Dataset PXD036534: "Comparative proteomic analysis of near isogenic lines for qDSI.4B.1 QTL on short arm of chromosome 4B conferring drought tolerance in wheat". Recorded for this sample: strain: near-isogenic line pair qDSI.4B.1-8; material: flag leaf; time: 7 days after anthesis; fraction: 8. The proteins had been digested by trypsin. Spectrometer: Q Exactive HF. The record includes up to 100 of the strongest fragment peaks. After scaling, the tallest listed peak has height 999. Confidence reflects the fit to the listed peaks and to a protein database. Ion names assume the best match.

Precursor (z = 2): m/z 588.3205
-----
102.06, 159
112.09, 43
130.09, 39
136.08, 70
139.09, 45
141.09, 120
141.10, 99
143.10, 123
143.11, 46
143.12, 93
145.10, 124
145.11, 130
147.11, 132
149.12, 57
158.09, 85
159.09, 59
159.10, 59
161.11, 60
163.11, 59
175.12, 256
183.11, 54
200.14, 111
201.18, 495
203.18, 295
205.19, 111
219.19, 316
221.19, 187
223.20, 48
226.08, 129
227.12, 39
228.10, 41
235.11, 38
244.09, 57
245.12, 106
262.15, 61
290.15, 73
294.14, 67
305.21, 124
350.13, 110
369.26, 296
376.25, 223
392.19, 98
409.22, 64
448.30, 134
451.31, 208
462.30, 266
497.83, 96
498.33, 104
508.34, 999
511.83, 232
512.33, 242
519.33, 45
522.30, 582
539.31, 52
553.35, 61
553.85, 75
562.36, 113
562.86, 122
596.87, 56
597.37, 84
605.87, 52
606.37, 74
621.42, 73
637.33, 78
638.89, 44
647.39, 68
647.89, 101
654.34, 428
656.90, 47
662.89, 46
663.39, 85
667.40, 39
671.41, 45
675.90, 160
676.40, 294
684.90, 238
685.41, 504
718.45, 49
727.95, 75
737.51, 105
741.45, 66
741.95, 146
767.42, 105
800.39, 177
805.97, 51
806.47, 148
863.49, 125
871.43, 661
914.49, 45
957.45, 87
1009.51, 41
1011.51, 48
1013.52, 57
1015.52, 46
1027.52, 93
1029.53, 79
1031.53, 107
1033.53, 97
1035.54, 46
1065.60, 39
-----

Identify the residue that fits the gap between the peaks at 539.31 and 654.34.
The residue mass of aspartate (D) is 115.03, which matches the gap of 115.03.

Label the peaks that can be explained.
- y1, 175.12
- y2, 262.15
- y3, 409.22
- y4, 522.30
- y5, 637.33
- y6, 800.39
- b1, 376.25
- b2, 539.31
- b3, 654.34
- b4, 767.42
- b5, 914.49
- y1-NH3, 158.09
- y2-NH3, 245.12
- y3-NH3, 392.19
- immonium R-NH3, 112.09
- immonium Y, 136.08

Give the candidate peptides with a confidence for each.
(+304.21)-AYDIFSR
Confidence in the match: confident, 99%
Other possibilities: n/a

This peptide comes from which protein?
ATP-dependent Clp protease proteolytic subunit (CAMPLR22A2D_LOCUS3755, A0A9R1EVU6), residues 93 to 99; the same sequence is also encoded elsewhere (other genes: 4).

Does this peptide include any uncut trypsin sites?
No, none.

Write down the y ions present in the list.
y1, y2, y3, y4, y5 and y6.